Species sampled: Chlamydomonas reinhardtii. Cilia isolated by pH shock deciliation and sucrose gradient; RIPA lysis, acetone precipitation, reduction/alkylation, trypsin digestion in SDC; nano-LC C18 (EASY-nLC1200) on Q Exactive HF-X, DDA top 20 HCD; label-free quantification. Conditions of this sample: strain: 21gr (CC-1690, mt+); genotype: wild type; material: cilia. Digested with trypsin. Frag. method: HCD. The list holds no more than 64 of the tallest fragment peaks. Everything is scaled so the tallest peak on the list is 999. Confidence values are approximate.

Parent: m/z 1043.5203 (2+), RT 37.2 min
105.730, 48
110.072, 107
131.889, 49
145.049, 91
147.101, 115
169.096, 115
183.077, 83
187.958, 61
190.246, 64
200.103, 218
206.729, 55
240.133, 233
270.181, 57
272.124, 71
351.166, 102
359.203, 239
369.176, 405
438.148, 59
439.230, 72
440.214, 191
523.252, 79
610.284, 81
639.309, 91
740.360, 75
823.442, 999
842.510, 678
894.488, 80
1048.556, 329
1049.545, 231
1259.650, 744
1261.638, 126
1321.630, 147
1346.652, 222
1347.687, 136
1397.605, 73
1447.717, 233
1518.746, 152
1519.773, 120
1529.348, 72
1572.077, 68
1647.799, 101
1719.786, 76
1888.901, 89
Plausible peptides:
1) AQPAAEATSPNPGAPPAAQPSR: 90%
Calculated monoisotopic mass: 2085.0239 Da
Mass error: +1.0 ppm
Bond coverage: 9 of 21
Protein: EF-hand domain-containing protein (CHLRE_16g650750v5, A0A2K3CSU1)
Residues: 26-47
Taxon: Chlamydomonas reinhardtii
Observed mass: 2085.026 Da
Residues whose order the peaks leave open: A1-Q2, P3-A5, E6-A7, P10-N11, P12-G13, P15-Q19, P20-R22
Peak annotations: 169.096 int(PA); 183.077 b2-NH3+; 200.103 b2+; 240.133 int(PAA); 272.124 int(AAE); 351.166 b4-NH3+; 359.203 y3+; 369.176 int(PAAE); 439.230 b5+; 440.214 int(PAAEA); 639.309 b7+; 740.360 b8+; 823.442 y8+; 894.488 y9+; 1048.556 y11+; 1259.650 y13+; 1447.717 y15+; 1647.799 y17+